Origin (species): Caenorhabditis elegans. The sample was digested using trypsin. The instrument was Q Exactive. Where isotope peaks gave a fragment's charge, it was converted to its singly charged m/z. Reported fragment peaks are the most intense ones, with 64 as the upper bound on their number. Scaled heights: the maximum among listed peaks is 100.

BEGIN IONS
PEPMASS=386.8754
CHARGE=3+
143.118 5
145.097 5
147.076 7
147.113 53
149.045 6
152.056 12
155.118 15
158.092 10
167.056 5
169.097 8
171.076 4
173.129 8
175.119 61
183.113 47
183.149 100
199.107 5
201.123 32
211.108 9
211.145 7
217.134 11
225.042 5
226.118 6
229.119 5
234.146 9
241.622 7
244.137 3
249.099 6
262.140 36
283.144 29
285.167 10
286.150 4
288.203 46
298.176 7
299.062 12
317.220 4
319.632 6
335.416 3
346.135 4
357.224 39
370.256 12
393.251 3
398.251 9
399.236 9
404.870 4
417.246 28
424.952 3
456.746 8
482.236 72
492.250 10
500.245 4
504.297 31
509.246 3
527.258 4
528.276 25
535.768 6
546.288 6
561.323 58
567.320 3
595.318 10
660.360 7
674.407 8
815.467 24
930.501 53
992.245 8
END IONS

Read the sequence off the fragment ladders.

Precursor: m/z 386.8754; charge: 3+; neutral mass: 1157.604 Da.

y-ion ladder, read starting at the C-terminus, from H2O plus a proton (19.018):
y1 175.119: +156.101 = R
y2 288.203: +113.084 = L/I
y3 417.246: +129.043 = E
y4 546.288: +129.042 = E
y6 815.467: +269.179 = tentatively L/I + R, order unknown
y7 930.501: +115.034 = D
The gap from the last y ion to the whole peptide (MH+) is 228.11, which corresponds to tentatively D + L/I, or E + V, or M + P, order unknown

With a proton (1.007) as the starting point, the b ladder from the N-terminus reads:
b2 229.119: +228.112 = tentatively D + L/I, or E + V, or M + P, order unknown
b4 500.245: +271.126 = tentatively D + R, order unknown

From b 500.245, y 815.467 and the neutral mass: 156.09 = R
From b 500.245, y 546.288 and the neutral mass: 113.09 = L/I

What the steps support is [228.112 Da]DRLEELR; they leave the rest open. Mass does not tell L from I, so L stands for either.

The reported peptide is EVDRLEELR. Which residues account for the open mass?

The gap of 228.112 is EV, calculated 228.111.
Calculated mass 1157.604 Da; observed 1157.604 Da.

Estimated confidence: very high, 99%
Peak identities: y1-NH3 158.092, y1 175.119, a2 201.123, b2-H2O 211.108, b2 229.119, b4-H2O^2 241.622, y2 288.203, y3-H2O 399.236, y3 417.246, y7-H2O^2 456.746, b4-H2O 482.236, b4 500.245, y4-H2O 528.276, y4 546.288, b5-H2O 595.318, y6 815.467, y7 930.501